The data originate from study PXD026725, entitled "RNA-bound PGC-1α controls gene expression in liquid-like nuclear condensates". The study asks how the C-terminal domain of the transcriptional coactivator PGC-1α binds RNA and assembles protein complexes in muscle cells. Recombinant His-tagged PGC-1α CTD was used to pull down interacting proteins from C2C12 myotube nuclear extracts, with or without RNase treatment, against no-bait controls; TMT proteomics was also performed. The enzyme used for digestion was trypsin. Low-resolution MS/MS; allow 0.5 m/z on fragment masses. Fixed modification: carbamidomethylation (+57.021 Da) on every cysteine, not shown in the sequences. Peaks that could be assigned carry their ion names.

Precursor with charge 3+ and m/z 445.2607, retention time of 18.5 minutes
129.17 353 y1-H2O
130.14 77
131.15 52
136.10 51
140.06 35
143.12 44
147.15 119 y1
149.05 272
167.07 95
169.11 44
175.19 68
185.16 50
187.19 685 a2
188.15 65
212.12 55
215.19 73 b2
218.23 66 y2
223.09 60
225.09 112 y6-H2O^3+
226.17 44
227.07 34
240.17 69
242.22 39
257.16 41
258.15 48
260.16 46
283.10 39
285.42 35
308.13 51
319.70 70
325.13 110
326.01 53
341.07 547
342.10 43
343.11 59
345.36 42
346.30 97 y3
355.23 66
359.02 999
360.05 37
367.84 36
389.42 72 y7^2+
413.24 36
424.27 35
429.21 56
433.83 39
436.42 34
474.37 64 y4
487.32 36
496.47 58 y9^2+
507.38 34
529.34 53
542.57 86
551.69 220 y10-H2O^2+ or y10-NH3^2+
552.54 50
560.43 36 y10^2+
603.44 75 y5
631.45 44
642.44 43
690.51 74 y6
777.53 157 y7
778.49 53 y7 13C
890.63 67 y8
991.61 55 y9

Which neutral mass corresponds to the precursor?
1332.760 Da, calculated as (m/z − 1.00728) × 3.

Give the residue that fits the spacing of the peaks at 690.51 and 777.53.
The separation is 87.02, consistent with serine (S) at residue mass 87.03.

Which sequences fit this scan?
TLQTLSSEKKAK (confident)

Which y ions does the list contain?
y1, y2, y3, y4, y5, y6, y7, y8, y9 and y10.